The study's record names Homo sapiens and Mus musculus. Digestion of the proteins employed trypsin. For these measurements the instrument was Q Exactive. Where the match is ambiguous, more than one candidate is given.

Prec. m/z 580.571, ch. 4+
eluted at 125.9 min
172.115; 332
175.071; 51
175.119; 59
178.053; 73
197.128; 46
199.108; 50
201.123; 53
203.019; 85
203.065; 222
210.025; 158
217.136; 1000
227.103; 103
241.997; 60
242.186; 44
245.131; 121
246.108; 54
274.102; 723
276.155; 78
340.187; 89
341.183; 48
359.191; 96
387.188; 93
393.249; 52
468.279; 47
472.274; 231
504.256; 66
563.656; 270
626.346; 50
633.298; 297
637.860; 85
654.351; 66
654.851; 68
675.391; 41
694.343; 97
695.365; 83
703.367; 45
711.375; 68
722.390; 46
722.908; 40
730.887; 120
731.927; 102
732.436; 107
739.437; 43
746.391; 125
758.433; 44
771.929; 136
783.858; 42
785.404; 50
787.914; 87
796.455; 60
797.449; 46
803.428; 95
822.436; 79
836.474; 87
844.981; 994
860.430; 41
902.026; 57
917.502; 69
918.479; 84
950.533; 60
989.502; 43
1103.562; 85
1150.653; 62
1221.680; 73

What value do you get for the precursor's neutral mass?
Result 2318.255 Da; calc: (m/z − 1.00728) × 4.

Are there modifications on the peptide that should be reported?
No modification to report.

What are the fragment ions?
- 393.249: y3
- 197.128: y3²⁺
- 694.343: y6
- 822.436: y7
- 950.533: y8
- 1150.653: y10
- 1221.680: y11
- 675.391: y12²⁺
- 731.927: y13²⁺
- 796.455: y14²⁺
- 844.981: y15²⁺
- 563.656: y15³⁺
- 245.131: b2
- 836.474: y15-NH3²⁺
- 217.136: a2
- 274.102: int. SDA
- 340.187: int. IPE
- 387.188: int. ISDA
- 468.279: int. PELK
- 626.346: int. PELKAS

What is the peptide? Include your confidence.
MISDAIPELKASIKKGEDFVK
P(correct): 99%

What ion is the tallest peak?
The peak at m/z 217.136 belongs to a2, i.e. the first 2 residues (MI), charge 1+, minus CO.

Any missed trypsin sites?
The peptide has 3, after K10, K14 and K15.

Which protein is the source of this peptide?
Malate dehydrogenase, mitochondrial (MDH2, P40926, Homo sapiens), residues 315 to 335.

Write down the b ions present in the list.
b2.